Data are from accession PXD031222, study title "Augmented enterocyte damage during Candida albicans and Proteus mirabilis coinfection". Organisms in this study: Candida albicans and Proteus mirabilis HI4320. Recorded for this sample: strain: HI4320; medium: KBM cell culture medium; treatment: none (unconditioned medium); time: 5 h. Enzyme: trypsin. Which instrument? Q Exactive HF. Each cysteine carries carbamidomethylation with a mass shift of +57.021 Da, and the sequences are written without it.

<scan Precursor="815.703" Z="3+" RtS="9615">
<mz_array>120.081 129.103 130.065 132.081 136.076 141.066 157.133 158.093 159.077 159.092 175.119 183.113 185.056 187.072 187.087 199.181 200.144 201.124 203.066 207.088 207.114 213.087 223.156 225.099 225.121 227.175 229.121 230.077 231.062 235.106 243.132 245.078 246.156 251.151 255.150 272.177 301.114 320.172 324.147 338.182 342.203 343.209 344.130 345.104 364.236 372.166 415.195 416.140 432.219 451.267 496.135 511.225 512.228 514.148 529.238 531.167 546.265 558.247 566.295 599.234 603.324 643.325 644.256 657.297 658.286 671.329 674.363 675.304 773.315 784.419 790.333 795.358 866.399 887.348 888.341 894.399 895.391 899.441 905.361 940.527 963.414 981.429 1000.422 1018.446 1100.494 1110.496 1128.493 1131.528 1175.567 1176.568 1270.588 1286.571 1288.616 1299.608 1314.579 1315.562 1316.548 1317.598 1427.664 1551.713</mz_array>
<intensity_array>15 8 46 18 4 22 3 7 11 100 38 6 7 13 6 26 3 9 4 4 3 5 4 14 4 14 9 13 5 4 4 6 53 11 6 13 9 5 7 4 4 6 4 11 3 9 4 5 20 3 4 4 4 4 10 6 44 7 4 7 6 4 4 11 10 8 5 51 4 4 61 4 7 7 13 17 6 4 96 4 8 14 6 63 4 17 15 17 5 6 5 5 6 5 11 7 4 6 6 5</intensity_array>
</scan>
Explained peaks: 175.12 y1 +R, 246.16 y2 +A, 432.22 y4 +GE, 546.27 y5 +N, 675.30 y6 +E, 790.33 y7 +D, 905.36 y8 +D, 1018.45 y9 +L, 1131.53 y10 +L, 1317.60 y11 +W, 1551.71 y13 +SF, 187.07 b2 +AD, 301.11 b3 +N, 416.14 b4 +D, 531.17 b5 +D, 644.26 b6 +L, 894.40 b8 +LH, 981.43 b9 +S, 1128.49 b10 +F, 1314.58 b11 +W, 1427.66 b12 +L, 158.09 y1-NH3, 415.20 y4-NH3, 529.24 y5-NH3, 657.30 y6-H2O, 658.29 y6-NH3, 773.32 y7-NH3, 887.35 y8-H2O, 888.34 y8-NH3, 1000.42 y9-H2O, 1299.61 y11-H2O, 514.15 b5-NH3, 963.41 b9-H2O, 1110.50 b10-H2O, 159.08 a2, 866.40 a8, 199.18 int LL-CO, 201.12 int DL-CO, 203.07 int DD-CO, 207.09 int HS-H2O, 207.11 int SF-CO, 223.16 int LH-CO, 225.10 int HS, 227.18 int LL, 229.12 int DL, 230.08 int DN, 231.06 int DD, 235.11 int SF, 245.08 int DE, 251.15 int LH, 320.17 int LHS-H2O, 338.18 int LHS, 342.20 int DLL, 345.10 int DND, 364.24 int LLH, 372.17 int HSF, 451.27 int LLHS, 558.25 int HSFW, 120.08 immonium F, 159.09 immonium W
Peptide matches:
1. ADNDDLLHSFWLLDDENGEAR, high
Explained intensity: 77%
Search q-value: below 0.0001
Protein match: Autonomous glycyl radical cofactor (grcA, B4F057)
Taxon: Proteus mirabilis
Residues whose order the peaks leave open: A1-D2, L7-H8, G18-E19